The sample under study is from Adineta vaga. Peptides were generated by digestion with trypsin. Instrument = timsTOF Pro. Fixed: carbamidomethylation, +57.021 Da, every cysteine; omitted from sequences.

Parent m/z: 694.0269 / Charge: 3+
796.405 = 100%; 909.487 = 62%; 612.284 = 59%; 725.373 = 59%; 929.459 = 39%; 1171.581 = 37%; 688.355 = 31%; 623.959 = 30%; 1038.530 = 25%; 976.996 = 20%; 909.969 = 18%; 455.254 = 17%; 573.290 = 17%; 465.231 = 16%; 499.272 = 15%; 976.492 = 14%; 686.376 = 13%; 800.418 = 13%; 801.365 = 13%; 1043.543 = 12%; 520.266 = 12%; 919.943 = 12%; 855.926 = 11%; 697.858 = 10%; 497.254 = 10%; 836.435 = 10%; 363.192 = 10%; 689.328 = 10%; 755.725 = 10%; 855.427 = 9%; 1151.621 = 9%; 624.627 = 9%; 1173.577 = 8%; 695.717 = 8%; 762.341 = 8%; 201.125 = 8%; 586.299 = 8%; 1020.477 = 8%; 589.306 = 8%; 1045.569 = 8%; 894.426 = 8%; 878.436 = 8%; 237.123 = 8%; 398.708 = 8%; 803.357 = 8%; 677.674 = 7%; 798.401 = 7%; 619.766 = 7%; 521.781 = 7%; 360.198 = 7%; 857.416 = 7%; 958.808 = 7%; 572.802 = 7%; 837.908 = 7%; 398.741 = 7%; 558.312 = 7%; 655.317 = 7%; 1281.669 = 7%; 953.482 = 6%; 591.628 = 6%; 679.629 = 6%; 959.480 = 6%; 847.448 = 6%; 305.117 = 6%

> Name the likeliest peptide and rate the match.
KLESDINELEIALDHANR
Reliability: firm

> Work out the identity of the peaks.
360.20 y3 +ANR
497.25 y4 +H
612.28 y5 +D
725.37 y6 +L
363.19 y6^2+
796.41 y7 +A
398.71 y7^2+
909.49 y8 +I
455.25 y8^2+
1038.53 y9 +E
1151.62 y10 +L
697.86 y12^2+ +NE
855.43 y15^2+ +SDI
919.94 y16^2+ +E
976.49 y17^2+ +L
573.29 b5
686.38 b6 +I
800.42 b7 +N
929.46 b8 +E
465.23 b8^2+
521.78 b9^2+ +L
1171.58 b10 +E
586.30 b10^2+
953.48 b17^2+
689.33 y12-17^2+
688.36 precursor-17^3+
855.93 y15^2+ isotope
977.00 y17^2+ isotope

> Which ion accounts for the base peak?
The peak at m/z 796.405 belongs to y7, i.e. the last 7 residues (ALDHANR), charge 1+.

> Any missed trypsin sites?
1 found, after K1.